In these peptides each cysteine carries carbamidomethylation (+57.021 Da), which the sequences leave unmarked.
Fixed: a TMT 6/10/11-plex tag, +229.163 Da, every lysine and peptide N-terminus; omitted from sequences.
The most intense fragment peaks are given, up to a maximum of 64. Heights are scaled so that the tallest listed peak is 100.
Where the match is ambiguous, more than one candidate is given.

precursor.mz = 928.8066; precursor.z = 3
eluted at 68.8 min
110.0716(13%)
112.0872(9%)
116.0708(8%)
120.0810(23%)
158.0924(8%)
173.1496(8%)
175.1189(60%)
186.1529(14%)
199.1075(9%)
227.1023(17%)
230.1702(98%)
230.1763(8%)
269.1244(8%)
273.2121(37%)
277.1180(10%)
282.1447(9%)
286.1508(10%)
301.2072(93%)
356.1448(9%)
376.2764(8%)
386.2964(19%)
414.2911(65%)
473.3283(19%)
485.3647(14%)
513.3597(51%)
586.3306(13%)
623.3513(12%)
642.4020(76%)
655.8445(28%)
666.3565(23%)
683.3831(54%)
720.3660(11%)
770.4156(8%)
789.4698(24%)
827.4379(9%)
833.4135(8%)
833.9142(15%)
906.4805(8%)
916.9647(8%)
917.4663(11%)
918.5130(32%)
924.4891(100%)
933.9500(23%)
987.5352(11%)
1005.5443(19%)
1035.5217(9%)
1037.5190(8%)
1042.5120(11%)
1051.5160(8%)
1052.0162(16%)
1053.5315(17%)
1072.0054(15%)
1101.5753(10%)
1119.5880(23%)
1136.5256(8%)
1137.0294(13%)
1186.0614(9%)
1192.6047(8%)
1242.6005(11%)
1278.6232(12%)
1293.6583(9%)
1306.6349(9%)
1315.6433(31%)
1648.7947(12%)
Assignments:
- y1 +R, 175.1189
- y5, 586.3306
- y6 +P, 683.3831
- y7 +S, 770.4156
- y8 +G, 827.4379
- y9 +P, 924.4891
- y10 +E, 1053.5315
- y12++ +TR, 655.8445
- y13++ +E, 720.3660
- y15++ +PE, 833.4135
- y17++ +SN, 933.9500
- y19++ +FE, 1072.0054
- y20++ +E, 1136.5256
- y21++ +V, 1186.0614
- y22++ +L, 1242.6005
- b1 +A, 301.2072
- b2 +L, 414.2911
- b3 +V, 513.3597
- b4 +E, 642.4020
- b5 +F, 789.4698
- b6 +E, 918.5130
- b7 +S, 1005.5443
- b8 +N, 1119.5880
- b17++, 1051.5160
- y1-NH3, 158.0924
- y2-NH3, 286.1508
- y6-NH3, 666.3565
- y9-H2O, 906.4805
- y10-H2O, 1035.5217
- y11-NH3, 1192.6047
- y12-NH3, 1293.6583
- y15-NH3, 1648.7947
- b7-H2O, 987.5352
- b8-H2O, 1101.5753
- b17-H2O++, 1042.5120
- a1, 273.2121
- a2, 386.2964
- a3, 485.3647
- internal-PE-CO, 199.1075
- internal-PE, 227.1023
- internal-EF, 277.1180
- internal-SPP, 282.1447
- internal-PEE, 356.1448
- immonium R-NH3, 112.0872
- immonium F, 120.0810
- tag ion, 230.1702
- y15++ M+1, 833.9142
- b17++ M+1, 1052.0162
- y20++ M+1, 1137.0294
Best hit: ALVEFESNPEETREPGSPPSVQR (0.99)
Error: +1.8 ppm | Backbone bonds with an ion: 17 of 22 | Protein's organism: Homo sapiens | Precursor neutral mass: 2783.398 Da | Order taken from the database: P9-E10, T12-R13, P19-Q22

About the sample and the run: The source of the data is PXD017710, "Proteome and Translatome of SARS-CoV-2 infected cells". The sample was sourced from Homo sapiens. Conditions of this sample: run type: fraction series; material: cells; fraction: 2. Digested with trypsin. Fragmentation: HCD; instrument: Q Exactive HF.